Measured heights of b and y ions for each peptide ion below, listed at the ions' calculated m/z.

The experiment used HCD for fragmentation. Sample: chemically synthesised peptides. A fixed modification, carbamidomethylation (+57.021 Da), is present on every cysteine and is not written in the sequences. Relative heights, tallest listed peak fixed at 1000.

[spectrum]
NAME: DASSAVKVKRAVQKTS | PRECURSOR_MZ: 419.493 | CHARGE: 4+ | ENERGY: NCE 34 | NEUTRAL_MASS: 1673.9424
496.967 Th / 1000 "y14 3+"
467.956 Th / 660 "y13 3+"
572.862 Th / 460 "y10 2+"
187.071 Th / 420 "b2"
438.945 Th / 360 "y12 3+"
207.098 Th / 300 "y2"
508.814 Th / 260 "y9 2+"
622.396 Th / 260 "y11 2+"
657.914 Th / 240 "y12 2+"
106.050 Th / 220 "y1"
415.266 Th / 140 "y11 3+"
459.280 Th / 120 "y8 2+"
701.430 Th / 120 "y13 2+"
335.193 Th / 80 "y3"
382.244 Th / 80 "y10 3+"
520.646 Th / 80 "y15 3+"
317.182 Th / 60 "y6 2+"
274.103 Th / 40 "b3"
395.233 Th / 40 "y7 2+"
463.251 Th / 40 "y4"
1016.621 Th / 40 "y9"
523.974 Th / 20 "b15 3+"
917.553 Th / 20 "y8"

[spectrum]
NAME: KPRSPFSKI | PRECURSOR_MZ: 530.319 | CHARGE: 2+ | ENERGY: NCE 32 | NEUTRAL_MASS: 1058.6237
464.772 Th / 1000 "b8 2+"
800.441 Th / 490 "b7"
713.409 Th / 340 "b6"
931.536 Th / 290 "y8"
260.197 Th / 150 "y2"
400.724 Th / 80 "b7 2+"
466.272 Th / 70 "y8 2+"
347.229 Th / 50 "y3"
834.483 Th / 50 "y7"
928.536 Th / 50 "b8"
132.102 Th / 40 "y1"
357.208 Th / 40 "b6 2+"
382.256 Th / 30 "b3"
469.288 Th / 30 "b4"
678.382 Th / 30 "y6"
591.350 Th / 20 "y5"

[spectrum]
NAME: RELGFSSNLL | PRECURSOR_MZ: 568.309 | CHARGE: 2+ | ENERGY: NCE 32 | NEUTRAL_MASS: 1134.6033
891.432 Th / 1000 "b8"
603.325 Th / 280 "b5"
690.357 Th / 190 "b6"
502.762 Th / 160 "b9 2+"
777.389 Th / 160 "b7"
1004.516 Th / 130 "b9"
132.102 Th / 100 "y1"
245.186 Th / 100 "y2"
456.257 Th / 80 "b4"
345.682 Th / 50 "b6 2+"
399.235 Th / 50 "b3"
286.151 Th / 30 "b2"
302.166 Th / 10 "b5 2+"

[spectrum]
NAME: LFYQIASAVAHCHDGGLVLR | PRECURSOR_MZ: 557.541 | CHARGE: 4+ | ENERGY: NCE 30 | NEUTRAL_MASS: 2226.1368
781.896 Th / 1000 "y15 2+"
838.438 Th / 820 "y16 2+"
746.378 Th / 680 "y14 2+"
261.160 Th / 350 "b2"
617.809 Th / 300 "y11 2+"
667.343 Th / 260 "y12 2+"
582.291 Th / 240 "y10 2+"
702.862 Th / 230 "y13 2+"
614.398 Th / 210 "y6"
894.472 Th / 160 "b8"
1026.515 Th / 150 "y9"
866.484 Th / 130 "y8"
729.425 Th / 110 "y7"
521.600 Th / 100 "y15 3+"
902.468 Th / 100 "y17 2+"
656.335 Th / 90 "y18 3+"
175.119 Th / 80 "y1"
513.761 Th / 80 "y9 2+"
552.282 Th / 70 "b4"
559.295 Th / 70 "y16 3+"
1163.574 Th / 70 "y10"
1234.611 Th / 50 "y11"
288.203 Th / 40 "y2"
387.271 Th / 40 "y3"
424.223 Th / 40 "b3"
445.231 Th / 40 "y12 3+"
497.921 Th / 40 "y14 3+"
433.746 Th / 30 "y8 2+"
468.910 Th / 30 "y13 3+"
665.366 Th / 30 "b5"
705.358 Th / 30 "y19 3+"
601.981 Th / 10 "y17 3+"

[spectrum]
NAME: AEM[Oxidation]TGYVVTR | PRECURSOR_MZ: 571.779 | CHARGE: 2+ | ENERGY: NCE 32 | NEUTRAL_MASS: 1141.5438
795.436 Th / 1000 "y7"
694.388 Th / 810 "y6"
474.303 Th / 340 "y4"
375.235 Th / 320 "y3"
637.367 Th / 310 "y5"
201.087 Th / 300 "b2"
942.471 Th / 250 "y8"
276.167 Th / 160 "y2"
348.122 Th / 140 "b3"
175.119 Th / 60 "y1"
471.739 Th / 50 "y8 2+"

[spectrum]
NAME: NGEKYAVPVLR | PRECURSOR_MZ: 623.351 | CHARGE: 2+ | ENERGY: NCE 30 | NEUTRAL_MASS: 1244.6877
817.493 Th / 1000 "y7"
654.430 Th / 570 "y6"
484.324 Th / 520 "y4"
301.114 Th / 340 "b3"
945.588 Th / 300 "y8"
473.298 Th / 250 "y8 2+"
583.393 Th / 230 "y5"
172.072 Th / 180 "b2"
592.273 Th / 170 "b5"
175.119 Th / 130 "y1"
762.378 Th / 130 "b7"
566.330 Th / 90 "y10 2+"
429.209 Th / 70 "b4"
663.310 Th / 60 "b6"

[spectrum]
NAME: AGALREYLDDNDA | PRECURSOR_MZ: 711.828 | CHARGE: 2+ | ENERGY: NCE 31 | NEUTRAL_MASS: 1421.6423
874.478 Th / 1000 "b8"
1104.532 Th / 720 "b10"
989.505 Th / 690 "b9"
761.394 Th / 670 "b7"
205.082 Th / 300 "y2"
598.331 Th / 260 "b6"
469.288 Th / 220 "b5"
1218.575 Th / 220 "b11"
667.305 Th / 180 "b12 2+"
200.103 Th / 170 "b3"
129.066 Th / 140 "b2"
495.256 Th / 110 "b9 2+"
319.125 Th / 90 "y3"
552.770 Th / 90 "b10 2+"
381.201 Th / 50 "b7 2+"
609.791 Th / 50 "b11 2+"
1333.602 Th / 30 "b12"